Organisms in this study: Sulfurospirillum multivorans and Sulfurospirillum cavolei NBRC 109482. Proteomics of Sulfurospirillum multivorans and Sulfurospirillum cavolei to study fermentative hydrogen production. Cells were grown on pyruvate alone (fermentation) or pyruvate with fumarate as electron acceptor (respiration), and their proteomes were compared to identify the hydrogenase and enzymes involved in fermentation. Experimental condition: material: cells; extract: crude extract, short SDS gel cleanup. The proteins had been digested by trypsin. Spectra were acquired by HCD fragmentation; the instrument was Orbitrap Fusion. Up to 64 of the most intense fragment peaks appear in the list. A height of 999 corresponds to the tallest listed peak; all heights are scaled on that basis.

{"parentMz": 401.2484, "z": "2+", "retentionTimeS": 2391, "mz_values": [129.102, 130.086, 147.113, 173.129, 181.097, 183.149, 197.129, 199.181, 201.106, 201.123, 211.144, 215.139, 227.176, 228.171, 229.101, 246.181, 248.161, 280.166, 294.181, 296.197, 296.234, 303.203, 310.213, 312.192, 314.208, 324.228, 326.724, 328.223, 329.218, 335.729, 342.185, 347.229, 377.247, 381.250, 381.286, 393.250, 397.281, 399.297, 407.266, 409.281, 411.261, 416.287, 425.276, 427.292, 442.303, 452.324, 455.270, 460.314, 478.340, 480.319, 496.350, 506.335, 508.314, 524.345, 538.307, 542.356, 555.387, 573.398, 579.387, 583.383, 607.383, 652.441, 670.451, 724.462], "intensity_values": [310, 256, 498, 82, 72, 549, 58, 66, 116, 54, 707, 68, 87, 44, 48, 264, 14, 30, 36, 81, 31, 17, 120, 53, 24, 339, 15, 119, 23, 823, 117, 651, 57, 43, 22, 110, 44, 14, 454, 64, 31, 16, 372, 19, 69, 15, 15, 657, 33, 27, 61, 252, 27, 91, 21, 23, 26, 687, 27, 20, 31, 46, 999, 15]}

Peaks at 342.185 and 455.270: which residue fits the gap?
The step is 113.085; leucine or isoleucine (L/I) has residue mass 113.084 and matches it.

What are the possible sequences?
MPLITVK
Assignment confidence: firm

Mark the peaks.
{"y1 +K": 147.113, "y2 +V": 246.181, "y3 +T": 347.229, "y4 +I": 460.314, "y5 +L": 573.398, "y6 +P": 670.451, "y6^2": 335.729, "b2 +MP": 229.101, "b3 +L": 342.185, "b4 +I": 455.270, "y1-H2O": 129.102, "y1-NH3": 130.086, "y2-H2O": 228.171, "y3-H2O": 329.218, "y4-H2O": 442.303, "y5-H2O": 555.387, "y6-H2O": 652.441, "y6-H2O^2": 326.724, "b5-H2O": 538.307, "a2": 201.106, "TV-CO internal": 173.129, "PL-CO internal": 183.149, "IT-H2O internal": 197.129, "LI-CO internal": 199.181, "TV internal": 201.123, "PL internal": 211.144, "IT internal": 215.139, "LI internal": 227.176, "ITV-H2O internal": 296.197, "LIT-H2O internal": 310.213, "ITV internal": 314.208, "PLI internal": 324.228, "LIT internal": 328.223, "PLIT internal": 425.276, "LITV internal": 427.292, "PLITV internal": 524.345}

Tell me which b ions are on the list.
b2, b3 and b4.

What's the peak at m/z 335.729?
m/z 335.729 is y6^2: the last 6 residues (PLITVK), charge 2+.